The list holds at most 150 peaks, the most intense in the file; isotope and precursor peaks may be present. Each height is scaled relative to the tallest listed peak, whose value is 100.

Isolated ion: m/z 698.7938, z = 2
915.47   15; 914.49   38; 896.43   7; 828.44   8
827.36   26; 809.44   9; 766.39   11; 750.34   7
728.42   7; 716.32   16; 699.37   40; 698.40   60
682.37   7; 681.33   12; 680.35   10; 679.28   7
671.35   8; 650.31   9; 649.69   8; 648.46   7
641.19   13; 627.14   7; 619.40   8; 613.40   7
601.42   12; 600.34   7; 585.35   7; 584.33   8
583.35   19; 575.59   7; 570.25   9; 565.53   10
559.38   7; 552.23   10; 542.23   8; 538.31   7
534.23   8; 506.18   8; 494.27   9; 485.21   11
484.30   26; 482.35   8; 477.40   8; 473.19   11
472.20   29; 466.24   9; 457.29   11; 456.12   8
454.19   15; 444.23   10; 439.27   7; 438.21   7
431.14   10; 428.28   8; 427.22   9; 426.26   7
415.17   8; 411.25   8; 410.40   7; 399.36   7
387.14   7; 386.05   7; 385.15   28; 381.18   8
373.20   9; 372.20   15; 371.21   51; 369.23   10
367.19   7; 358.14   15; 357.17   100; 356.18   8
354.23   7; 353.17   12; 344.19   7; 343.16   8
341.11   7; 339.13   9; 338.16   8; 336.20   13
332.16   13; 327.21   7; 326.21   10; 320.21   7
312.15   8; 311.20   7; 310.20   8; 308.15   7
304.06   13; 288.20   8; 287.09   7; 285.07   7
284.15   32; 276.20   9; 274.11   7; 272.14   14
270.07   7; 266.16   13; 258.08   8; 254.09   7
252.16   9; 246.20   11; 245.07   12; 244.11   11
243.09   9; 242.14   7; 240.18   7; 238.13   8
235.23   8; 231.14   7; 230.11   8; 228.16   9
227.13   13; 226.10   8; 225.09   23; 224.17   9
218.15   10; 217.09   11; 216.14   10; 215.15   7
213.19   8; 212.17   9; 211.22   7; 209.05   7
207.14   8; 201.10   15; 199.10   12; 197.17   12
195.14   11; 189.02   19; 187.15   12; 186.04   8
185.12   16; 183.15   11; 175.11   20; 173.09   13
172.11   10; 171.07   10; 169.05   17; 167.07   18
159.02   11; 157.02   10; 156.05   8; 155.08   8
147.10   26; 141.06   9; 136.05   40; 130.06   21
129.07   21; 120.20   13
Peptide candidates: {"[Ammonia-loss]-QGS[Phospho]FSEDVISHK": "high, 98%"}
Modifications: ammonia loss on the N-terminus and phosphorylation on S3 | Formula: C57H86N15O24P | Theoretical neutral mass: 1395.5708 Da | Error: +1.6 ppm | Explained intensity: 29% | Cleavages seen: 9 of 11 | Observed mass: 1395.573 Da
Peaks accounted for:
y1: 147.10
y2: 284.15
y3: 371.21
y4: 484.30
y5: 583.35
y7: 827.36
y8: 914.49
b2: 169.05
b3: 336.20
b5: 570.25
y1-H2O: 129.07
y2-H2O: 266.16
y3-H2O: 353.17
y6-H2O: 680.35
y7-H2O: 809.44
y8-H2O: 896.43
b3-H3PO4: 238.13
b4-H3PO4: 385.15
b5-H3PO4: 472.20
b5-H2O: 552.23
b7-H3PO4: 716.32
a2: 141.06
a3: 308.15
a5: 542.23
y4-H2O or b4-NH3: 466.24
y3 M+1: 372.20
b4-H3PO4 M+1: 386.05
b5-H3PO4 M+1: 473.19
y4 M+1: 485.21
y5 M+1: 584.33
y7 M+1: 828.44
y8 M+1: 915.47

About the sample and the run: Origin (species): Mus musculus. Data were collected on Orbitrap Fusion Lumos. Fragment masses are of low resolution, good to about 0.5 m/z.